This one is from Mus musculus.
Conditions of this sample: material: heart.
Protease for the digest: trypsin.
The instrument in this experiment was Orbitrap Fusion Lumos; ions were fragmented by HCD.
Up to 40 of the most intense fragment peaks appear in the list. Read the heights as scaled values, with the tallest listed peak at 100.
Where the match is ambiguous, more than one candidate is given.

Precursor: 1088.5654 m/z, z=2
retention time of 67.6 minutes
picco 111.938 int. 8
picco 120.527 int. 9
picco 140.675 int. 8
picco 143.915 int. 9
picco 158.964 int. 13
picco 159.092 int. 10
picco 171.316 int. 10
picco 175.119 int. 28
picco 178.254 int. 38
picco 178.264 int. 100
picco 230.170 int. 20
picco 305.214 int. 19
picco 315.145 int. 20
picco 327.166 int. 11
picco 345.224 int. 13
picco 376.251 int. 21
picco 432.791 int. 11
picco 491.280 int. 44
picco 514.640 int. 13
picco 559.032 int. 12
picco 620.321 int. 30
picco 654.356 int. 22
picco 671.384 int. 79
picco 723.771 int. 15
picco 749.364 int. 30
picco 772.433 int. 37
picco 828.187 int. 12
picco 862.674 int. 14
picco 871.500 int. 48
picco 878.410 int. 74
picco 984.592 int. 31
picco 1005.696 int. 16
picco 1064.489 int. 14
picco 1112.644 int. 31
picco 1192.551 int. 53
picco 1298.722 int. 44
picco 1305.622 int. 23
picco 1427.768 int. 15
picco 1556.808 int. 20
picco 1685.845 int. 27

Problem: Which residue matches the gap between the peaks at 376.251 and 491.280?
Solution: Between the peaks lies a gap of 115.029, matching aspartate (D), for which the residue mass is 115.027.

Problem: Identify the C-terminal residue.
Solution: Arginine, symbol R.

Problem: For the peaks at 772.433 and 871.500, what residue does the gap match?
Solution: Observed 99.067, residue mass 99.068, matched to valine (V).

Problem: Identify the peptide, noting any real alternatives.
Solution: (tmtpro)-ADEEEWQIVTPQTGLR
Match confidence: 0.99
Lower-ranked matches: none

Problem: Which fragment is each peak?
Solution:
175.119  y1
345.224  y3
671.384  y6
772.433  y7
871.500  y8
984.592  y9
1112.644  y10
1298.722  y11
1427.768  y12
1556.808  y13
1685.845  y14
376.251  b1
491.280  b2
620.321  b3
749.364  b4
878.410  b5
1064.489  b6
1192.551  b7
1305.622  b8
654.356  y6-17
315.145  int. WQ
327.166  int. TPQ
159.092  immonium W
305.214  whole tag